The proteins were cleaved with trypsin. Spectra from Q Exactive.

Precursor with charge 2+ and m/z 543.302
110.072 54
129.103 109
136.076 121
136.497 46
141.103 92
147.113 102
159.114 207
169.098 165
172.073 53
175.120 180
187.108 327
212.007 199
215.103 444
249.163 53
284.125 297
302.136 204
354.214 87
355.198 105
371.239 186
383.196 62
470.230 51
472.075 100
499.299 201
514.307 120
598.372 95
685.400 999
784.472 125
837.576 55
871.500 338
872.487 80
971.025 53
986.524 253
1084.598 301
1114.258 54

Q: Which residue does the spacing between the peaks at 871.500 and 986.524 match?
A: Here the gap is 115.024, a match for aspartate (D) with its residue mass of 115.027.

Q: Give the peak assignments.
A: y6 at 685.400, b2 at 215.103, y8 at 871.500, a2 at 187.108, b3-H2O at 284.125, y9 at 986.524, b3 at 302.136, y4 at 499.299, y3 at 371.239, y1 at 175.120, y7 at 784.472, y5 at 598.372, y3-NH3 at 354.214, b4-H2O at 383.196, b5-H2O at 470.230

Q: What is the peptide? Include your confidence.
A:
  VDSVSVQPVR | almost certain, 99%